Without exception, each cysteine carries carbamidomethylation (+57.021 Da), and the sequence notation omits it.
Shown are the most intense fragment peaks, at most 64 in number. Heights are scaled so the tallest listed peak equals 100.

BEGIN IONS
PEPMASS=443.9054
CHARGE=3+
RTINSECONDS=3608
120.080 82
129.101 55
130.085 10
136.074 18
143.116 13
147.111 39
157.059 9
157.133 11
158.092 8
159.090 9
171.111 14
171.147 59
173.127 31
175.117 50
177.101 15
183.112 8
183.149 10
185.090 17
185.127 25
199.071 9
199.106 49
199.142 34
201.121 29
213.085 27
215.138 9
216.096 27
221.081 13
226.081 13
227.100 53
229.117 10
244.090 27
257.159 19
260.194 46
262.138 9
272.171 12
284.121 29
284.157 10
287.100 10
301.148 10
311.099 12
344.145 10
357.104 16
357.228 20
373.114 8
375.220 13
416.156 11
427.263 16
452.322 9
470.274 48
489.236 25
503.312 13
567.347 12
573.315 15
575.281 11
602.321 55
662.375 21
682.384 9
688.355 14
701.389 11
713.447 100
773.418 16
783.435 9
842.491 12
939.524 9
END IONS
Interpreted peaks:
y1+: 147.111
y2+: 262.138
y3+: 375.220
y4+: 503.312
y6+: 713.447
y6++: 357.228
y7+: 842.491
y8++: 470.274
b2+: 244.090
y1-H2O+: 129.101
y1-NH3+: 130.085
b2-H2O+: 226.081
a2+: 216.096
int. PIKLD: 567.347
imm. F: 120.080
Call: NEFPEPIKLDK
Est. probability: 99%
Alternative assignments: none in contention
Formula: C61H96N14O19
Monoisotopic mass: 1328.6976 Da
Precursor error: -2.4 ppm
Bond coverage: 8 of 10
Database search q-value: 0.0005
Neutral mass: 1328.694 Da

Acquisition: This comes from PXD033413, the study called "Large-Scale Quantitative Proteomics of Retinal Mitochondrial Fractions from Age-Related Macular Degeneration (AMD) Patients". Origin (species): Homo sapiens. Conditions of this sample: material: retinal pigment epithelium, organelle-enriched fraction; clinical group: early AMD (Minnesota Grading System stage 2). The proteins had been digested by trypsin. Recorded on Orbitrap Fusion Lumos.